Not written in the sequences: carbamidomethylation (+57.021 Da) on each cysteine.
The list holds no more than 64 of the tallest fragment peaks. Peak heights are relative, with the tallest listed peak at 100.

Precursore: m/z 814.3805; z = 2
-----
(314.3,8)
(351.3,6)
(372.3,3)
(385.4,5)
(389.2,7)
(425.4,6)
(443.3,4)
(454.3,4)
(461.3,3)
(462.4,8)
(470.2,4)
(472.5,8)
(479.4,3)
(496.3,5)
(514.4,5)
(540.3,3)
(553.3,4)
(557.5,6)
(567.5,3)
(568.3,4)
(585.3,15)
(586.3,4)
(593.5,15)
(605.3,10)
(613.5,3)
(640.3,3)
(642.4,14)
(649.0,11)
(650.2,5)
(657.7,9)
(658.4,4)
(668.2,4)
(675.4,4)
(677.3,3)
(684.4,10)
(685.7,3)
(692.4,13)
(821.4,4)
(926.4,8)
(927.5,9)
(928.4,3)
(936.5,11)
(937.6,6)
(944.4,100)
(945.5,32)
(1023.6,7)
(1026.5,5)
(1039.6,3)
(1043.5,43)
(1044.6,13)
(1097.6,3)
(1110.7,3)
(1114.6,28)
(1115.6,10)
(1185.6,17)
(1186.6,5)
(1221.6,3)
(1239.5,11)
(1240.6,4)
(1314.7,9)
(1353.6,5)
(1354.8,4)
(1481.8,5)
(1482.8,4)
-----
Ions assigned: 314.3 [b3] | 389.2 [y3] | 425.4 [b4-H2O] | 443.3 [b4] | 496.3 [b5-H2O] | 514.4 [b5] | 568.3 [b6-NH3] | 585.3 [b6] | 586.3 [b6 isotope] | 593.5 [y11²⁺] | 605.3 [y5] | 649.0 [y12-H2O²⁺] | 657.7 [y12²⁺] | 675.4 [y6-NH3] | 684.4 [b7] | 692.4 [y6] | 821.4 [b8] | 926.4 [y8-H2O] | 927.5 [y8-NH3] | 928.4 [y8-NH3 isotope] | 936.5 [b9] | 937.6 [b9 isotope] | 944.4 [y8] | 945.5 [y8 isotope] | 1023.6 [b10] | 1026.5 [y9-NH3] | 1043.5 [y9] | 1044.6 [y9 isotope] | 1097.6 [y10-NH3] | 1110.7 [b11] | 1114.6 [y10] | 1115.6 [y10 isotope] | 1185.6 [y11] | 1186.6 [y11 isotope] | 1221.6 [b12-H2O] | 1239.5 [b12] | 1240.6 [b12 isotope] | 1314.7 [y12] | 1353.6 [b13] | 1354.8 [b13 isotope] | 1481.8 [b14] | 1482.8 [b14 isotope]
Candidates, best first:
  AEIEAAVHDSSENQK, probability 0.99
PTMs: none
Precursor mass error: -1.3 ppm
Backbone bonds with an ion: 12 of 14
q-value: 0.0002
Protein: UDP-N-acetylglucosamine--N-acetylmuramyl-(pentapeptide) pyrophosphoryl-undecaprenol N-acetylglucosamine transferase (murG, Q6MIG1)
Position in protein: 170-184
Measured neutral mass: 1626.746 Da
Residues the ladder does not order: A1-I3

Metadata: Sample details: organism: Bdellovibrio bacteriovorus; material: cells; extract: sucrose gradient top fraction (soluble cytosolic proteins); method: LTQ Orbitrap Velos, CID, 120 min stepped gradient. Protein digestion was performed with trypsin. For these spectra the fragmentation method was CID. Fragment tolerance: 0.5 m/z.